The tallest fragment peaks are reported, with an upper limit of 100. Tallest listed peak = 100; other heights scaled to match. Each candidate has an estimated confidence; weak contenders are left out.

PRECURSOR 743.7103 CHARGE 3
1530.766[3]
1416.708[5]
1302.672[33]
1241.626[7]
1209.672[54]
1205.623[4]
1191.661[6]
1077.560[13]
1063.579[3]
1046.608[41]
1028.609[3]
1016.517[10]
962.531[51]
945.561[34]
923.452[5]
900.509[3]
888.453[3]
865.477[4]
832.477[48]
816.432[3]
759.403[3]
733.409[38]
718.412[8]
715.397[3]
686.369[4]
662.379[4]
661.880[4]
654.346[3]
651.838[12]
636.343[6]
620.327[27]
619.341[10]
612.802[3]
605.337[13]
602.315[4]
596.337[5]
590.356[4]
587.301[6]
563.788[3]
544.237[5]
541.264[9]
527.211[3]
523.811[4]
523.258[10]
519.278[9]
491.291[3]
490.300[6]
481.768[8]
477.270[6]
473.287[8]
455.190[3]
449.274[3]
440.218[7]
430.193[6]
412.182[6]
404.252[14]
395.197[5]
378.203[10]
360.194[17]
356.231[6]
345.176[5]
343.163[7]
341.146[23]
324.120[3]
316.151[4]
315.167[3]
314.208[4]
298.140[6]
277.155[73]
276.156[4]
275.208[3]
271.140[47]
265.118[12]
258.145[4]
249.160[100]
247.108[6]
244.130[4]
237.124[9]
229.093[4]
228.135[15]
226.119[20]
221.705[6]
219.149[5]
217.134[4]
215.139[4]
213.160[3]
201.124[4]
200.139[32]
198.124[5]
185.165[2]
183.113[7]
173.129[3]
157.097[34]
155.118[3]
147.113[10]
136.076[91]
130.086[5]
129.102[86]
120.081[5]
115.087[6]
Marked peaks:
147.113,y1
275.208,y2
490.300,y4
619.341,y5
718.412,y6
865.477,y7
962.531,y8
481.768,y8^2
1077.560,y9
1205.623,y10
1302.672,y11
651.838,y11^2
1416.708,y12
1530.766,y13
923.452,y16^2
157.097,b2
271.140,b3
130.086,y1-17
602.315,y5-17
129.102,a2
298.140,internal IDS-18
315.167,internal SLN
316.151,internal IDS
341.146,internal PQD
343.163,internal NID
430.193,internal NIDS
455.190,internal NPQD
120.081,imm. F
Interpretation: GVNIDSLNNPQDPFVENTKK
Confidence in the match: 0.99
Molecular formula: C96H153N27O34 | Monoisotopic mass: 2228.1073 Da | Backbone bonds with an ion: 15 of 19 | Taxon: Homo sapiens | Order not shown by the fragments: G1-V2, D5-L7, N17-T18

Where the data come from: Derived from Homo sapiens. These are HCD spectra.